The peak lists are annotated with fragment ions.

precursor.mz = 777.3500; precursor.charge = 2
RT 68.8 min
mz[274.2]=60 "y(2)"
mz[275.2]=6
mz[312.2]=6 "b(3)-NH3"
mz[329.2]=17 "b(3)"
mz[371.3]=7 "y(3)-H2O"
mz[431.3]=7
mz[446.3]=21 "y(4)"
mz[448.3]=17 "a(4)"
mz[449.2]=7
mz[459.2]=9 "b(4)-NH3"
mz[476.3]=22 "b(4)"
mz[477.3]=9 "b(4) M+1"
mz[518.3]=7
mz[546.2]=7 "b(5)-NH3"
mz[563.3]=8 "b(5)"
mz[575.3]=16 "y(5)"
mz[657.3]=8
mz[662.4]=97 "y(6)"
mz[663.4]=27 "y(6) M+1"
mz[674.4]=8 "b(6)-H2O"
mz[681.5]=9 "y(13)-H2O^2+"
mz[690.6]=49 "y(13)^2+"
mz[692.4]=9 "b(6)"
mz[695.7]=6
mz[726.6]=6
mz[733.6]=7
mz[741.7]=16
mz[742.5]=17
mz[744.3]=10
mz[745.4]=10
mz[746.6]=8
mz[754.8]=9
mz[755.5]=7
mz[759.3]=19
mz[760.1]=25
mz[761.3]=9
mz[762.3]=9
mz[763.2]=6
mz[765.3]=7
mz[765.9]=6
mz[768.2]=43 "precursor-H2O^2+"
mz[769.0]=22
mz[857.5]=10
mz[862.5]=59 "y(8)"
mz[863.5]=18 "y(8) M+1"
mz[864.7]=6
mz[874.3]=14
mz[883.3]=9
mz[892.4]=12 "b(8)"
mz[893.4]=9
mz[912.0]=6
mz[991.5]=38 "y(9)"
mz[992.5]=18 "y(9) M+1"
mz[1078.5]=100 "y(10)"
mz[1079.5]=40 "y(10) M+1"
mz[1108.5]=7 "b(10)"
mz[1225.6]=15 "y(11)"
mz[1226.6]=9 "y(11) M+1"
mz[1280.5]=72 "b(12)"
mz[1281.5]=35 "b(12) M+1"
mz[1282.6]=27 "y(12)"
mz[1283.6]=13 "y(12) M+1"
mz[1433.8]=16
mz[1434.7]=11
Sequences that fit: {"C(+71.04)PGFSESISEGDVR": 0.90}
Elemental formula: C64H100N18O25S | Precursor error: +1.7 ppm | Intensity explained: 74% | Bonds covered: 10 of 13 | Order not shown by the fragments: S7-I8, G11-D12, V13-R14

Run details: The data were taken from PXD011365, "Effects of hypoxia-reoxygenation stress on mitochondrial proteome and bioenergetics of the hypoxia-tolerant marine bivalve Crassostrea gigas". This one is from Magallana gigas. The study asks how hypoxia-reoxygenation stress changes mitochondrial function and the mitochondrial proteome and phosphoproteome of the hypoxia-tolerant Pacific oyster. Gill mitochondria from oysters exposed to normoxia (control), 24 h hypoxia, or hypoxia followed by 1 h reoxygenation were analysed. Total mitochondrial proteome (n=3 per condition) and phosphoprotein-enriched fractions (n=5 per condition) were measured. Experimental condition: material: gill mitochondria; extract: phosphoprotein-enriched mitochondrial proteins. Cleaved with trypsin. Fragmentation mode: CID. Fragment tolerance: 0.5 m/z.